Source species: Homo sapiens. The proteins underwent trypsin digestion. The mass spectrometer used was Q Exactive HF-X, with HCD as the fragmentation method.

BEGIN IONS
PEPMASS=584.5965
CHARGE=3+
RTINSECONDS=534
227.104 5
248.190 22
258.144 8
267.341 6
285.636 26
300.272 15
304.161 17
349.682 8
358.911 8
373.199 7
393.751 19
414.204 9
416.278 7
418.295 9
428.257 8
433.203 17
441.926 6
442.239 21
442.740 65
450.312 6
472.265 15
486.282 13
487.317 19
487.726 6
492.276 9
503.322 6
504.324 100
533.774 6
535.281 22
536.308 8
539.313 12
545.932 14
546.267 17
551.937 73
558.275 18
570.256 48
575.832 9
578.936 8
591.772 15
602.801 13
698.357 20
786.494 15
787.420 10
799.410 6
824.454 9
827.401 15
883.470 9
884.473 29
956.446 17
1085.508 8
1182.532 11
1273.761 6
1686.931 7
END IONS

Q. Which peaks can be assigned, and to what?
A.
  304.16 y2
  433.20 y3
  570.26 y4
  285.64 y4²⁺
  698.36 y5
  349.68 y5²⁺
  827.40 y6
  414.20 y6²⁺
  956.45 y7
  1182.53 b9
  591.77 b9²⁺
  373.20 b3-H3PO4
  472.27 b4-H3PO4
  551.94 precursor-H3PO4³⁺

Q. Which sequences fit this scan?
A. RS(+79.97)FVPEEEKHEER, very high, 99%

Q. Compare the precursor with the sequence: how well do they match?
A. Compared with the calculated m/z (584.5965), the error amounts to +0.1 ppm.